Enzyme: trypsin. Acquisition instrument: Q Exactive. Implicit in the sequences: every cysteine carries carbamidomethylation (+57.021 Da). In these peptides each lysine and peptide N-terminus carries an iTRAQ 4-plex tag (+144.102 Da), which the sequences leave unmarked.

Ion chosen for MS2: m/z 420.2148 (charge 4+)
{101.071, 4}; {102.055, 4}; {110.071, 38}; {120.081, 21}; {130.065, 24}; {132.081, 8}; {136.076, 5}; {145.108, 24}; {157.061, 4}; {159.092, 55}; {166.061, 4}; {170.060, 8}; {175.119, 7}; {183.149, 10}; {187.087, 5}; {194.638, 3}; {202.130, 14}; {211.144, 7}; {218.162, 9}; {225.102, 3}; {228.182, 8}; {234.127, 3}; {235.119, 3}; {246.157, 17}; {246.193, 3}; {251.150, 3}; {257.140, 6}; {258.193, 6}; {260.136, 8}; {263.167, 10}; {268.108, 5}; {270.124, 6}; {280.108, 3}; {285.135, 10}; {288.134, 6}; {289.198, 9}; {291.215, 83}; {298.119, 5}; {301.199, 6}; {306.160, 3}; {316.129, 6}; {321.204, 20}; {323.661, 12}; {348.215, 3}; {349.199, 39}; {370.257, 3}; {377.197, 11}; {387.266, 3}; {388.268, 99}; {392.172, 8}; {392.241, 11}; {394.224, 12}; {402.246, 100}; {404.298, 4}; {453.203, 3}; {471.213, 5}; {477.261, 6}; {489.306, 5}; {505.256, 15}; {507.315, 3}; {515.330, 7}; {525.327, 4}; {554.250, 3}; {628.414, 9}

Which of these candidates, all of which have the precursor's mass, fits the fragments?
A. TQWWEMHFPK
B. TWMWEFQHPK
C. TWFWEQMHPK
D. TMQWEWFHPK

The answer is D.

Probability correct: 99%
Peak annotations: immonium Q = 101.071, immonium E = 102.055, immonium H = 110.071, immonium F = 120.081, cleaved tag = 145.108, immonium W = 159.092, y2++ = 194.638, a1 = 218.162, int(HP) = 235.119, b1 = 246.157, int(FH-CO) = 257.140, y3++ = 263.167, int(FH) = 285.135, int(WE-CO) = 288.134, y1 = 291.215, int(WE-H2O) = 298.119, int(WE) = 316.129, a2 = 349.199, y2-H2O = 370.257, b2 = 377.197, y2 = 388.268, int(WFH) = 471.213, a3 = 477.261, b3 = 505.256, y3-H2O = 507.315, y3 = 525.327